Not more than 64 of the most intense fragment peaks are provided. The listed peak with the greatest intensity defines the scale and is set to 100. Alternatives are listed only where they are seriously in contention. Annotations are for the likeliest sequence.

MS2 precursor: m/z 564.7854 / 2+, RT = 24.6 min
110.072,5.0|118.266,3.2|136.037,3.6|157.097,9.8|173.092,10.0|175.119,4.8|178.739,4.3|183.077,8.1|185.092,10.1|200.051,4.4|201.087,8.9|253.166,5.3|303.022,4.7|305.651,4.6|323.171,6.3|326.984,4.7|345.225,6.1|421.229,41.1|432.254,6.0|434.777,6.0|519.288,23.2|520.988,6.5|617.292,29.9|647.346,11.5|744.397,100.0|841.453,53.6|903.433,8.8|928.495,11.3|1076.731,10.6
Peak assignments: y1 +R (175.119), y3 +GL (345.225), y4 +S (432.254), y5 +S (519.288), y6 +Q (647.346), y7 +P (744.397), y8 +P (841.453), y8++ (421.229), b2 +EA (201.087), b2-H2O (183.077), a2 (173.092), int(SP-CO) (157.097), int(SP) (185.092), int(PPQ) (323.171)
Suggested sequence: EASPPQSSGLR - secure
Chemical formula: C46H77N15O18; Monoisotopic mass: 1127.5571 Da; Mass error: -0.8 ppm; Matched intensity: 73%; Bond coverage: 8 of 10; From protein: Mesoderm posterior protein 2 (MESP2, Q0VG99); Residues: 366-376; Residues whose order the peaks leave open: E1-A2, G9-L10

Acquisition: The analysed material came from Homo sapiens. Fragmentation was done with HCD.